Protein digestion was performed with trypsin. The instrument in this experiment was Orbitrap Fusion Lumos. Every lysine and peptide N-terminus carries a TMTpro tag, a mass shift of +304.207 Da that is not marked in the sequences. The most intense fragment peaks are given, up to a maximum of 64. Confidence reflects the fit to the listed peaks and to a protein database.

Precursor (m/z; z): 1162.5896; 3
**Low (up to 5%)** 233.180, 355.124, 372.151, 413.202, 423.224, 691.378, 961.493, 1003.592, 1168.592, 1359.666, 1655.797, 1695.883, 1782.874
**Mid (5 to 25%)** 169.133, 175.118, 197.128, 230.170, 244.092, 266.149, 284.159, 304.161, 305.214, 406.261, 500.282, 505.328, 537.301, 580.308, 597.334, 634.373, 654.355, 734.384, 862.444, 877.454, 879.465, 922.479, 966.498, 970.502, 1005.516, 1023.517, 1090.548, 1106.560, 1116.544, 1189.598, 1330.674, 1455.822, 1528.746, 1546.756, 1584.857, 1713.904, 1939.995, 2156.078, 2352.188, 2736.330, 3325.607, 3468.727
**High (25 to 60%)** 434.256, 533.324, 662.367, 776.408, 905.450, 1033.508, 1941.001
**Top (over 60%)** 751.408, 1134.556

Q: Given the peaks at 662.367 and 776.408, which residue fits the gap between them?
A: That is a gap of 114.041, so it matches asparagine (N) (residue mass 114.043).

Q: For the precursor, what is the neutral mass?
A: 3484.747 Da, calculated as (m/z − 1.00728) × 3.

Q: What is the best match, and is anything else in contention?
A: EVENEQTPVSEPEEEKGSQPGPPVER
Reliability: 0.99

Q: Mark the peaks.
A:
int PV-CO 169.133
y1 175.118
int PV 197.128
int EN 244.092
int PVS-H2O 266.149
int PVS 284.159
y2 304.161
tag ion 305.214
int NEQ 372.151
a1 406.261
int PVSE 413.202
int PPVE 423.224
b1 434.256
y4 500.282
a2 505.328
b2 533.324
y5-NH3 580.308
y5 597.334
a3 634.373
y6 654.355
b3 662.367
y7-NH3 734.384
y7 751.408
b4 776.408
y8-NH3 862.444
a5 877.454
y8 879.465
b5 905.450
y15-H2O²⁺ 961.493
y9 966.498
y15²⁺ 970.502
y10-H2O 1005.516
y10 1023.517
b6 1033.508
a7 1106.560
b7-H2O 1116.544
b7 1134.556
b9 1330.674
b19-NH3²⁺ 1359.666
y11 1455.822
b11-H2O 1528.746
b11 1546.756
y12 1584.857
y13-H2O 1695.883
y13 1713.904
y15 1939.995
y17 2156.078
y19 2352.188

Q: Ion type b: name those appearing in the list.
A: b1, b2, b3, b4, b5, b6, b7, b9 and b11.